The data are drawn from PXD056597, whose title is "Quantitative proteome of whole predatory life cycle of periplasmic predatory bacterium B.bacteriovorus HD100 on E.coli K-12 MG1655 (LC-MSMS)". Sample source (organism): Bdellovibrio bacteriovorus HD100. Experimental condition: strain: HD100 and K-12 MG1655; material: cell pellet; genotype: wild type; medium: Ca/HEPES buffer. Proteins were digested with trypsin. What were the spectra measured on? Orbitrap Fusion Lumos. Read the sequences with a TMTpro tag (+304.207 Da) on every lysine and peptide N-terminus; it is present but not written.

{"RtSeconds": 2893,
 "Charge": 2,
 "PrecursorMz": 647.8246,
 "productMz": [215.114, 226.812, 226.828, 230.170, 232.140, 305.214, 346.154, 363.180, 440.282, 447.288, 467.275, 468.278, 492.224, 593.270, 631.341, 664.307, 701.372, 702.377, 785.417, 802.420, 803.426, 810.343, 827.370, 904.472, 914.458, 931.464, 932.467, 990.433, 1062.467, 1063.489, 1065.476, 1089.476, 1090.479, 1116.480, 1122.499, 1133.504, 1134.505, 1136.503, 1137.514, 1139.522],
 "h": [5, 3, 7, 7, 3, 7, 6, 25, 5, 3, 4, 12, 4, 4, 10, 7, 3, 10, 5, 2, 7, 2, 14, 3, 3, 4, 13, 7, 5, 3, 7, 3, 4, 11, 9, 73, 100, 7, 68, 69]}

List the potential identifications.
#1 YYATEMGR, confident, 99%

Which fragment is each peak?
215.114: y2-NH3, 232.140: y2, 305.214: intact tag, 346.154: y3-NH3, 363.180: y3, 440.282: a1, 468.278: b1, 492.224: y4, 593.270: y5, 631.341: b2, 664.307: y6, 702.377: b3, 785.417: b4-H2O, 803.426: b4, 810.343: y7-NH3, 827.370: y7, 904.472: a5, 914.458: b5-H2O, 932.467: b5